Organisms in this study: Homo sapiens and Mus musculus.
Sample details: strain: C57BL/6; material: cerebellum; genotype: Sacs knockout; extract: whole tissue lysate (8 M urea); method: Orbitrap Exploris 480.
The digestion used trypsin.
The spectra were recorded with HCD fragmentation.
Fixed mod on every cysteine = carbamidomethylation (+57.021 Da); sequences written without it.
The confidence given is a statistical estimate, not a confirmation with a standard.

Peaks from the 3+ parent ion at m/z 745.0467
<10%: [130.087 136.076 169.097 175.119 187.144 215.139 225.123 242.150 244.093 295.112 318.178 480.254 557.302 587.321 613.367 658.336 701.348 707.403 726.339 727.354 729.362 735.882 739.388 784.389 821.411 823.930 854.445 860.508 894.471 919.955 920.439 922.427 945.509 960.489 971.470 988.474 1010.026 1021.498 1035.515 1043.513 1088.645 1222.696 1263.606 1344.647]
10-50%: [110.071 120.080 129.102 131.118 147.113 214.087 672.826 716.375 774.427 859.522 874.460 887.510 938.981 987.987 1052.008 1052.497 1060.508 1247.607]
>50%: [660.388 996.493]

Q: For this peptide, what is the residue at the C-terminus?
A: It is arginine (R).

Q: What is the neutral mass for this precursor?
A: First m/z − 1.00728, then × 3: 2232.118 Da.

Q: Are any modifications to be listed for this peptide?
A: No.

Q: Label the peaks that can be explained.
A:
y1 175.119
y4 480.254
y7 821.411
y9 1021.498
y14++ 823.930
y15++ 874.460
y16++ 938.981
y17++ 996.493
y18++ 1060.508
b2 242.150
y17-NH3++ 987.987
y18-NH3++ 1052.008
b2-NH3 225.123
imm. Y 136.076

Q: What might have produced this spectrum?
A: LQDETNLRLEAENNLAAYR
Confidence: 99%

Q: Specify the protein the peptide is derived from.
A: Glial fibrillary acidic protein (GFAP, P14136, Homo sapiens), residues 155 to 173 (shared; other genes: 1).